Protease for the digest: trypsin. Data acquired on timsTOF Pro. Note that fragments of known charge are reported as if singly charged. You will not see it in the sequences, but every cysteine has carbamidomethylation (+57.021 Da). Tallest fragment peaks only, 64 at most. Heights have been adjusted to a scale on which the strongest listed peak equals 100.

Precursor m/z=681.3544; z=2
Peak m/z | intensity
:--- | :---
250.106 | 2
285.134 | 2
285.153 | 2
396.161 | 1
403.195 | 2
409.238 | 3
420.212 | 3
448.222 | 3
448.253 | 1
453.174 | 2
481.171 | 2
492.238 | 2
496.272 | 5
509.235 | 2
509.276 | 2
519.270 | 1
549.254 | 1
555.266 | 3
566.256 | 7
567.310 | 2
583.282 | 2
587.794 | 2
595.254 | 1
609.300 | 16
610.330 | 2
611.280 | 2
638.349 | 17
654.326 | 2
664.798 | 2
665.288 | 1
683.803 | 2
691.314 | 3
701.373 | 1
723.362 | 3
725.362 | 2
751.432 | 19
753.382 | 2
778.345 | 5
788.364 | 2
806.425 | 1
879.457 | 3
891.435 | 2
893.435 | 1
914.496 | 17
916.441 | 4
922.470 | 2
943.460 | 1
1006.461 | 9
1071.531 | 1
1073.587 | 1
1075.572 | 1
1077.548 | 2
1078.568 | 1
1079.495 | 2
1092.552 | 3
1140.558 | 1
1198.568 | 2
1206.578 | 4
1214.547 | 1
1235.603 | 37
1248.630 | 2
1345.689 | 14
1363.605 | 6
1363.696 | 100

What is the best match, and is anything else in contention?
1. LGNYYIAASYVK (99%)

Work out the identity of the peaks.
ion	m/z
b3	285.153
y3	409.238
b4	448.222
y4	496.272
y5	567.310
a5	583.282
y10-NH3²⁺	587.794
b5	611.280
y6	638.349
y7	751.432
y8	914.496
y9	1077.548
b11-NH3	1198.568
y11	1248.630

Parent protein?
Gamma-glutamyl hydrolase (Ggh, Q9Z0L8), residues 50 to 61.